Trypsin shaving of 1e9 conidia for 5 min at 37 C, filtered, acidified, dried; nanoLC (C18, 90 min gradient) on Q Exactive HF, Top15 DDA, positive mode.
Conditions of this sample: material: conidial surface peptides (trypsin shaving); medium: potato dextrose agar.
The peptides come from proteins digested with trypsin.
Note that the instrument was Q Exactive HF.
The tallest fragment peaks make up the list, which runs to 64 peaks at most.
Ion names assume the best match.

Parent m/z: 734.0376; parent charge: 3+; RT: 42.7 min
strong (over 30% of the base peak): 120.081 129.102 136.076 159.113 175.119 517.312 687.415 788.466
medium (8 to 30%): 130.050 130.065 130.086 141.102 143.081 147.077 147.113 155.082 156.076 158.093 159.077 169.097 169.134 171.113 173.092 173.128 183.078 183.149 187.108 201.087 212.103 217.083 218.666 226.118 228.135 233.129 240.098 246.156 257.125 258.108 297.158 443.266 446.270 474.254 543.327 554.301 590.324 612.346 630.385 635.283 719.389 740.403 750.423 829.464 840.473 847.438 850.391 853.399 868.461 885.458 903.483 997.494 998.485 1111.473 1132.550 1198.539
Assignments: 175.12 y1 | 246.16 y2 | 446.27 y4 | 517.31 y5 | 630.39 y6 | 687.42 y7 | 788.47 y8 | 903.48 y9 | 1132.55 y11 | 143.08 b2 | 612.35 b6 | 740.40 b7 | 868.46 b8 | 997.49 b9 | 158.09 y1-NH3
Peptide matches:
#1 AALERAQQEADNDTGLATVAR (confident, 99%)
Formula: C89H150N30O35; Monoisotopic mass: 2199.0880 Da; Error: +1.4 ppm; Backbone bonds with an ion: 14 of 20; Neutral mass: 2199.091 Da; Stretches of unproven order: L3-A6, D11-N12, T18-V19